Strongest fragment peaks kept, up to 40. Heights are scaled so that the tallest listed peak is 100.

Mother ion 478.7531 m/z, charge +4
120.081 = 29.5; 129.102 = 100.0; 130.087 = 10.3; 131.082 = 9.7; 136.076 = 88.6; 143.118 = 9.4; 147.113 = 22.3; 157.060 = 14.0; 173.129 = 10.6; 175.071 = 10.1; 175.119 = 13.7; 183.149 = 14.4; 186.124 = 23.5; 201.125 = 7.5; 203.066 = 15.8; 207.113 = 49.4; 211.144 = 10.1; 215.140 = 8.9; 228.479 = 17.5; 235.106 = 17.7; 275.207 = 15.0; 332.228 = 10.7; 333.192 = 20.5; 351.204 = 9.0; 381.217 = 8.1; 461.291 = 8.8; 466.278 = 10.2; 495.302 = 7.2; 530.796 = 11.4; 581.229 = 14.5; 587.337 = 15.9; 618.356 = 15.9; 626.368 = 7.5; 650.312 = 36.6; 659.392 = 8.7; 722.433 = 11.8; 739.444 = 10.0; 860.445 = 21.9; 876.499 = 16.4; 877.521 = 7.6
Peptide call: AYSDSASLQIHLSAHAIK (confidence 0.90)
Elemental formula: C84H134N24O27 | Calculated monoisotopic mass: 1910.9850 Da | Precursor mass error: -0.9 ppm | Matched intensity: 47% | Bonds covered: 7 of 17 | Taxon: Homo sapiens | Precursor neutral mass: 1910.983 Da
Peak annotations: 129.102 = y1-H2O; 136.076 = Imm-Y; 207.113 = a2; 147.113 = y1; 235.106 = b2; 876.499 = y8; 722.433 = y7-NH3; 130.087 = y1-NH3; 739.444 = y7; 659.392 = y12 2+; 626.368 = y6; 495.302 = y9 2+

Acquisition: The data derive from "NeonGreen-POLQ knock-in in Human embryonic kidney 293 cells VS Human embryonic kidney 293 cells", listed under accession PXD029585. Species: Homo sapiens. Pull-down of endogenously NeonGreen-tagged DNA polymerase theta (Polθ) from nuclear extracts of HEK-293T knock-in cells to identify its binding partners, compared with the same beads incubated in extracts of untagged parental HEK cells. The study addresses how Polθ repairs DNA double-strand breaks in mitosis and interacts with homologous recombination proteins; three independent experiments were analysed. Proteolysis was carried out with trypsin. Instrument used: Orbitrap Exploris 480. Fragmentation used: HCD.